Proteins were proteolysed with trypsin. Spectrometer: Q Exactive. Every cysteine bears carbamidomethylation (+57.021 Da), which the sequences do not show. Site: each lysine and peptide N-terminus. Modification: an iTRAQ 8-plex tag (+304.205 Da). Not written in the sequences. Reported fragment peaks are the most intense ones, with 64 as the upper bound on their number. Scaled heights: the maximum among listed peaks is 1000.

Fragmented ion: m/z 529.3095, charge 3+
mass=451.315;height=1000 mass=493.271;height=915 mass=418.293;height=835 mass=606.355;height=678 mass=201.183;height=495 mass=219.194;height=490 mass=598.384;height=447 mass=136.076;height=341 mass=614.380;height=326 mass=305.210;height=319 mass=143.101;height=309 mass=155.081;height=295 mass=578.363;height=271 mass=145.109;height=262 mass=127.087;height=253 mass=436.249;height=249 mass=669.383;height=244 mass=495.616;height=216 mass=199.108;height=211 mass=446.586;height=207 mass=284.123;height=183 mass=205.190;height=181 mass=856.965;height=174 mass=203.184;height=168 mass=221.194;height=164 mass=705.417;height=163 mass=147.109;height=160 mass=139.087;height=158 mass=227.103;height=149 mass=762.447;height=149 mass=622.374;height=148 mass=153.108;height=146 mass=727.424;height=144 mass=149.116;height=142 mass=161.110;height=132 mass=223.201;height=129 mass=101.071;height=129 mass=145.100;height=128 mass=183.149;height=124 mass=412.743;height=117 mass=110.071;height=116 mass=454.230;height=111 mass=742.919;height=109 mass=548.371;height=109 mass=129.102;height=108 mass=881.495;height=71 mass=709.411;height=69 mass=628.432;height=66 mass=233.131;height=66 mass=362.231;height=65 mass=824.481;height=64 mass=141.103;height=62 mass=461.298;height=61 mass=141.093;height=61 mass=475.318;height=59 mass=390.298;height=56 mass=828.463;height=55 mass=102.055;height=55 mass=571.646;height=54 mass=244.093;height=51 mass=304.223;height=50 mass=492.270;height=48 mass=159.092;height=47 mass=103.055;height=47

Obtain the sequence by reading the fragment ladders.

Neutral precursor mass: 1584.907 Da, from m/z 529.3095 at charge 3+.

With water plus a proton (19.018) as the starting point, the y ladder from the C-terminus reads:
y1 451.315: +432.297 = K(+304.21)
y2 598.384: +147.069 = F
y3 727.424: +129.040 = E
y4 824.481: +97.057 = P
y5 881.495: +57.014 = G
Delta (MH+ - last y): 704.42 = a gap of unknown composition

b series read N-terminus first; origin at a proton (1.007):
b1 436.249: +435.242 = M with the terminal +304.21
b2 493.271: +57.022 = G
b3 606.355: +113.084 = L/I
b4 705.417: +99.062 = V
b5 762.447: +57.030 = G

Peptide match MGIVGPEFK; calc. mass 1584.916 Da. Caveat: nothing in these steps tells L from I.

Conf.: 0.99
Ions assigned:
ion	m/z
imm E	102.055
internal GPE	284.123
cleaved tag	305.210
y(4)++	412.743
b(1)	436.249
y(1)	451.315
b(2)	493.271
a(3)	578.363
y(2)	598.384
b(3)	606.355
b(4)	705.417
y(3)-H2O	709.411
y(3)	727.424
b(5)	762.447
y(4)	824.481
y(5)	881.495